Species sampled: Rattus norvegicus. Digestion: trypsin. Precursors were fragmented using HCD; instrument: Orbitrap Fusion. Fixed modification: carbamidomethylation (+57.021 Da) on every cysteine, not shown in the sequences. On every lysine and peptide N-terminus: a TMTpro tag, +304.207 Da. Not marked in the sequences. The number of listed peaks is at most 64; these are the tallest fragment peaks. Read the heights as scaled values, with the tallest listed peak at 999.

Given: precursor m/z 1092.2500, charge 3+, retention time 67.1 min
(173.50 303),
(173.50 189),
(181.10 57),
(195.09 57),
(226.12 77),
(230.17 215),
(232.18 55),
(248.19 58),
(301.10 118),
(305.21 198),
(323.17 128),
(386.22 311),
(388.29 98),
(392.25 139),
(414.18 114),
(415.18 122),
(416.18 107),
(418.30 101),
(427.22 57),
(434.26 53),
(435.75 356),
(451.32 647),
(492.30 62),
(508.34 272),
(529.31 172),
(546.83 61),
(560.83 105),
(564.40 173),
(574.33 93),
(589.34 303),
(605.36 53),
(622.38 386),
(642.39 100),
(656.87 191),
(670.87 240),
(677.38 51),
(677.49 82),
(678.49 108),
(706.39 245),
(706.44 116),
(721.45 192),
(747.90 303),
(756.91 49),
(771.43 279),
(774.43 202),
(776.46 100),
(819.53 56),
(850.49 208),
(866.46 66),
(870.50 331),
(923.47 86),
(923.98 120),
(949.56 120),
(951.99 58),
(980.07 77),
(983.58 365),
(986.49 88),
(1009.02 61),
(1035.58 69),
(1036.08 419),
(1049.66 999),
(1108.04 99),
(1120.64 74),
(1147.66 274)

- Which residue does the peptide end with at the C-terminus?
  Lysine, symbol K.

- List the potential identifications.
  SHIEVIHGYATFADGPQPTVEVNGK
P(correct): 99%

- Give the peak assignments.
  195.09 HG internal | 226.12 PQ internal | 305.21 intact tag | 323.17 PQP internal | 386.22 b4++ | 392.25 b1 | 427.22 PTVE internal | 435.75 b5++ | 451.32 y1 | 492.30 b6++ | 508.34 y2 | 529.31 b2 | 560.83 b7++ | 574.33 y8++ | 589.34 b8++ | 605.36 y3-NH3 | 622.38 y3 | 642.39 b3 | 670.87 b9++ | 706.39 b10++ | 721.45 y4 | 747.90 b11-H2O++ | 756.91 b11++ | 771.43 b4 | 850.49 y5 | 870.50 b5 | 923.47 b14++ | 923.98 y15-NH3++ | 949.56 y6 | 951.99 b15++ | 983.58 b6 | 1120.64 b7 | 1147.66 y8